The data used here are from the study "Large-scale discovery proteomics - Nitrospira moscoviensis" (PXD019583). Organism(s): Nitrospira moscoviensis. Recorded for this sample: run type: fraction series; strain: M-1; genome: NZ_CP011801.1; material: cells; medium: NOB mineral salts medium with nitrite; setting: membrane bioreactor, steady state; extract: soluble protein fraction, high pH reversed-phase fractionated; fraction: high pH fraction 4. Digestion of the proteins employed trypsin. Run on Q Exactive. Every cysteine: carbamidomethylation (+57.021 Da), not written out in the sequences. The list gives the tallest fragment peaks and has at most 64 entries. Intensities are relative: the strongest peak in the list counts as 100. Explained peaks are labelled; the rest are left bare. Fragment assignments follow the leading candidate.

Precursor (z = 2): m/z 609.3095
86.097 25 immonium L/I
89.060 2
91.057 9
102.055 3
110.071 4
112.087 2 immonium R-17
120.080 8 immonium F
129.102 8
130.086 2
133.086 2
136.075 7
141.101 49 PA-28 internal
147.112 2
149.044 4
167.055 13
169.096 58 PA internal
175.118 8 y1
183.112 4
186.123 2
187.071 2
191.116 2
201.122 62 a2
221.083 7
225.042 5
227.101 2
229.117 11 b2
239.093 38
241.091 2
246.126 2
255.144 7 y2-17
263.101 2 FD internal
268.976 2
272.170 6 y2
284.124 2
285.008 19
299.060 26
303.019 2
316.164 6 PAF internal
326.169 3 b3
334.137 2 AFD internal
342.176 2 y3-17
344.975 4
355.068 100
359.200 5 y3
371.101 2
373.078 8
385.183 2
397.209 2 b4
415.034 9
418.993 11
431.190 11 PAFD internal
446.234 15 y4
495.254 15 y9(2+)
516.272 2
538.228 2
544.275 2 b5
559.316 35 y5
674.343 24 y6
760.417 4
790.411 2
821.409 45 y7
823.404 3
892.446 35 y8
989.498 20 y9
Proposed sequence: DLPAFDLSSPR - 99%
Modifications: none
Calculated monoisotopic mass: 1216.6088 Da
Mass error: -3.6 ppm
Backbone bonds with an ion: 9 of 10
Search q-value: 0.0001
Protein match: dTDP-4-dehydrorhamnose reductase (rfbD, A0A0K2GG00)
Residues: 29-39
Species: Nitrospira moscoviensis
Order not fixed by the main ion series: D1-L2